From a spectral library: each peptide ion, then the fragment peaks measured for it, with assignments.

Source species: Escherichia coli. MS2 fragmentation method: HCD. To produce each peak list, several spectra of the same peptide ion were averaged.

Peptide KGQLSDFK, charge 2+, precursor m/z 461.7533
120.081	7	immonium F
129.103	26	y1-H2O
130.087	8	y1-NH3
136.076	4	?
141.103	1	?
147.113	15	y1
149.045	13	?
158.093	2	?
167.056	9	?
169.098	1	b2-NH3
173.092	1	?
173.129	2	?
175.120	8	?
186.088	3	?
186.124	2	b2
202.083	2	?
217.082	1	?
223.064	3	?
225.044	5	?
226.119	2	?
244.129	2	?
246.183	1	?
252.135	1	?
261.156	5	?
262.140	4	?
276.171	2	y2-H2O
294.181	17	y2
297.156	3	b3-NH3
299.173	1	int(GQL)
302.678	2	?
314.183	1	b3
316.151	1	int(LSD)
324.988	2	?
341.018	26	?
342.998	2	?
359.029	100	?
399.275	1	?
409.210	1	y3
429.090	21	?
445.122	1	?
451.267	5	?
453.233	5	?
472.216	8	?
496.240	2	y4
532.257	2	?
609.325	2	y5
611.315	2	b6-H2O
612.302	2	b6-NH3
629.328	7	b6
635.280	4	?
720.363	2	y6-NH3
794.405	7	y7
Conf.: 99%

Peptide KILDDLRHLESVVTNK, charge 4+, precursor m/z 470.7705
130.087	33	y1-NH3
136.077	57	?
142.124	23	?
147.114	50	y1
157.135	20	?
159.093	24	?
159.114	28	?
170.061	49	?
175.120	46	?
181.074	21	?
183.150	23	?
187.109	21	?
187.145	77	?
197.131	21	?
197.166	41	?
199.109	37	?
199.182	32	?
201.125	21	?
211.146	24	?
215.141	58	?
217.136	17	?
225.161	18	b2-NH3
226.120	51	?
227.102	45	?
229.156	65	?
244.132	40	y2-NH3
244.167	51	?
251.152	22	?
261.158	56	y2
272.174	33	?
325.194	25	?
326.210	28	?
362.206	92	y3
368.711	17	?
385.262	22	?
432.590	19	y11 3+
437.254	16	?
460.685	56	?
461.275	100	y4
482.294	17	?
483.746	56	?
487.778	37	b8-NH3 2+
496.292	44	b8 2+
498.344	26	?
530.331	16	?
538.836	17	?
540.284	17	?
541.376	59	?
552.833	17	b9 2+
560.345	17	y5
568.303	21	b5-NH3
585.331	30	b5
601.372	27	?
612.413	52	?
617.358	23	b10 2+
643.353	19	?
647.380	66	y6
651.866	30	b11-H2O 2+
652.363	34	b11-NH3 2+
660.871	36	b11 2+
714.457	56	?
725.497	83	?
826.547	28	?
843.499	37	?
Conf.: 99%

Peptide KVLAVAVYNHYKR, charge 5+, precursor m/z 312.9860
110.072	37	immonium H
129.067	11	?
129.103	81	?
130.087	13	?
136.077	46	immonium Y
143.119	91	?
147.114	11	?
149.025	9	?
155.083	9	?
155.119	11	?
175.120	40	y1
176.145	15	?
183.151	9	?
185.105	20	?
197.166	13	?
225.044	8	?
226.120	8	?
228.172	11	b2
232.142	26	?
235.146	9	?
249.832	29	?
254.840	47	?
255.511	41	?
257.250	21	?
258.147	33	?
261.509	10	?
262.180	14	?
269.859	14	?
270.530	14	?
292.838	45	?
293.509	42	?
299.152	36	?
302.174	22	y4 2+
303.216	8	y2
323.137	9	?
323.246	8	b3-H2O
340.164	77	?
341.257	18	b3
350.682	11	y5-NH3 2+
352.175	7	?
356.175	13	?
359.196	20	y5 2+
369.202	100	?
384.299	7	a4
397.175	13	?
410.247	17	?
412.295	26	b4
420.198	24	?
420.705	8	?
432.215	24	y6-NH3 2+
437.217	24	?
440.728	63	y6 2+
466.281	21	y3
479.276	15	?
490.263	25	y7 2+
500.244	16	?
525.781	25	y8 2+
592.359	13	?
597.297	42	?
603.340	21	y4
717.383	17	y5
880.448	14	y6
Conf.: 99%